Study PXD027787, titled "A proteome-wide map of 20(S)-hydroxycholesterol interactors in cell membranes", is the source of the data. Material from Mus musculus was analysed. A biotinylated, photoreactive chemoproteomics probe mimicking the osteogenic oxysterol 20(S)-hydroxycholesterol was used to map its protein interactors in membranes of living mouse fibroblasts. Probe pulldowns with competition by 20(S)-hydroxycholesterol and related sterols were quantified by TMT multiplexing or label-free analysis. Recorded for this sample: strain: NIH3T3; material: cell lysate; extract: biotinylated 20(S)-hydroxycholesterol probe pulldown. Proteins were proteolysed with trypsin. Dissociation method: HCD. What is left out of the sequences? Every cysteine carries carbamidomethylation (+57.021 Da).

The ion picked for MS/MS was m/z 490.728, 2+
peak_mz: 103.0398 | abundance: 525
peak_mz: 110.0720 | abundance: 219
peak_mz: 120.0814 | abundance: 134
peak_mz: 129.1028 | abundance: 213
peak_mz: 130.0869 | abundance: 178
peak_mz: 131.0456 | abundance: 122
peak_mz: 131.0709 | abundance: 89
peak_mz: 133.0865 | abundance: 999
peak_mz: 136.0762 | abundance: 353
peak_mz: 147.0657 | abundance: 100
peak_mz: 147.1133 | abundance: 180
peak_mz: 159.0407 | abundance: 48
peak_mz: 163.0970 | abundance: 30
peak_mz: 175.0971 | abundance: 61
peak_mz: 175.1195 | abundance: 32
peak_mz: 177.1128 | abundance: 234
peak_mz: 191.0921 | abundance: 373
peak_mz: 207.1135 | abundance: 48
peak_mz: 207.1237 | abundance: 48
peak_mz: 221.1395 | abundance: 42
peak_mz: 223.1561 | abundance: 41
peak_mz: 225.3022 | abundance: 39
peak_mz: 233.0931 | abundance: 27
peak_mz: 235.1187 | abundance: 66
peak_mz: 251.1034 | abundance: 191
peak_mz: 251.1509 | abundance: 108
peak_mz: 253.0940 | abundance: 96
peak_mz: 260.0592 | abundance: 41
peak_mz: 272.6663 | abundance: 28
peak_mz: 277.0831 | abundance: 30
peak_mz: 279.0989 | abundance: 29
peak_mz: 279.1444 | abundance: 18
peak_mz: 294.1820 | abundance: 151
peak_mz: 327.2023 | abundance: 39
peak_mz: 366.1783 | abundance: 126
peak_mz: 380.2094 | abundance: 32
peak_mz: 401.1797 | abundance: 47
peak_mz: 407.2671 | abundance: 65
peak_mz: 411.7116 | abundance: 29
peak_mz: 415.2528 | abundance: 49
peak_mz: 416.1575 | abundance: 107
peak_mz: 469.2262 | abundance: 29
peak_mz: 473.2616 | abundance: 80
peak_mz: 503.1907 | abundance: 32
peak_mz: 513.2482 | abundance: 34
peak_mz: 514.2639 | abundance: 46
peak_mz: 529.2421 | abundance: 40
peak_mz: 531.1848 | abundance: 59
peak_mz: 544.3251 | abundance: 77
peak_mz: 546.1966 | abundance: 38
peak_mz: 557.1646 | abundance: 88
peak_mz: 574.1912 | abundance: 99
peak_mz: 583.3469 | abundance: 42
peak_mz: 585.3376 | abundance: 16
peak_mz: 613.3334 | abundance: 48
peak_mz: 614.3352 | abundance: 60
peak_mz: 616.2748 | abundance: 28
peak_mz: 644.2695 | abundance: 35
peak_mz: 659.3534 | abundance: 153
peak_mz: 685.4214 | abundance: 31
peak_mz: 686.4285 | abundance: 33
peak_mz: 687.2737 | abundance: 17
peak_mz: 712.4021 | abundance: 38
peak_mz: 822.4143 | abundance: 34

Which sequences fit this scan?
(carb)-DYDHLFK
Confidence in the match: 0.85

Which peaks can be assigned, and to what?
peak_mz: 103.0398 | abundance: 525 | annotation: none
peak_mz: 110.0720 | abundance: 219 | annotation: immonium H
peak_mz: 120.0814 | abundance: 134 | annotation: immonium F
peak_mz: 129.1028 | abundance: 213 | annotation: y1-H2O
peak_mz: 130.0869 | abundance: 178 | annotation: y1-NH3
peak_mz: 131.0456 | abundance: 122 | annotation: a1
peak_mz: 131.0709 | abundance: 89 | annotation: none
peak_mz: 133.0865 | abundance: 999 | annotation: none
peak_mz: 136.0762 | abundance: 353 | annotation: immonium Y
peak_mz: 147.0657 | abundance: 100 | annotation: none
peak_mz: 147.1133 | abundance: 180 | annotation: y1
peak_mz: 159.0407 | abundance: 48 | annotation: b1
peak_mz: 163.0970 | abundance: 30 | annotation: none
peak_mz: 175.0971 | abundance: 61 | annotation: none
peak_mz: 175.1195 | abundance: 32 | annotation: none
peak_mz: 177.1128 | abundance: 234 | annotation: none
peak_mz: 191.0921 | abundance: 373 | annotation: none
peak_mz: 207.1135 | abundance: 48 | annotation: none
peak_mz: 207.1237 | abundance: 48 | annotation: none
peak_mz: 221.1395 | abundance: 42 | annotation: none
peak_mz: 223.1561 | abundance: 41 | annotation: none
peak_mz: 225.3022 | abundance: 39 | annotation: none
peak_mz: 233.0931 | abundance: 27 | annotation: none
peak_mz: 235.1187 | abundance: 66 | annotation: none
peak_mz: 251.1034 | abundance: 191 | annotation: none
peak_mz: 251.1509 | abundance: 108 | annotation: none
peak_mz: 253.0940 | abundance: 96 | annotation: none
peak_mz: 260.0592 | abundance: 41 | annotation: none
peak_mz: 272.6663 | abundance: 28 | annotation: y4++
peak_mz: 277.0831 | abundance: 30 | annotation: none
peak_mz: 279.0989 | abundance: 29 | annotation: none
peak_mz: 279.1444 | abundance: 18 | annotation: none
peak_mz: 294.1820 | abundance: 151 | annotation: y2
peak_mz: 327.2023 | abundance: 39 | annotation: none
peak_mz: 366.1783 | abundance: 126 | annotation: DHL internal
peak_mz: 380.2094 | abundance: 32 | annotation: none
peak_mz: 401.1797 | abundance: 47 | annotation: none
peak_mz: 407.2671 | abundance: 65 | annotation: y3
peak_mz: 411.7116 | abundance: 29 | annotation: y6++
peak_mz: 415.2528 | abundance: 49 | annotation: none
peak_mz: 416.1575 | abundance: 107 | annotation: YDH internal
peak_mz: 469.2262 | abundance: 29 | annotation: none
peak_mz: 473.2616 | abundance: 80 | annotation: none
peak_mz: 503.1907 | abundance: 32 | annotation: none
peak_mz: 513.2482 | abundance: 34 | annotation: DHLF internal
peak_mz: 514.2639 | abundance: 46 | annotation: none
peak_mz: 529.2421 | abundance: 40 | annotation: YDHL internal
peak_mz: 531.1848 | abundance: 59 | annotation: none
peak_mz: 544.3251 | abundance: 77 | annotation: y4
peak_mz: 546.1966 | abundance: 38 | annotation: a4
peak_mz: 557.1646 | abundance: 88 | annotation: none
peak_mz: 574.1912 | abundance: 99 | annotation: b4
peak_mz: 583.3469 | abundance: 42 | annotation: none
peak_mz: 585.3376 | abundance: 16 | annotation: none
peak_mz: 613.3334 | abundance: 48 | annotation: none
peak_mz: 614.3352 | abundance: 60 | annotation: none
peak_mz: 616.2748 | abundance: 28 | annotation: none
peak_mz: 644.2695 | abundance: 35 | annotation: none
peak_mz: 659.3534 | abundance: 153 | annotation: y5
peak_mz: 685.4214 | abundance: 31 | annotation: none
peak_mz: 686.4285 | abundance: 33 | annotation: none
peak_mz: 687.2737 | abundance: 17 | annotation: b5
peak_mz: 712.4021 | abundance: 38 | annotation: none
peak_mz: 822.4143 | abundance: 34 | annotation: y6

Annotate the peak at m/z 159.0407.
The ion b1 accounts for m/z 159.0407: the first residue (D), charge 1+.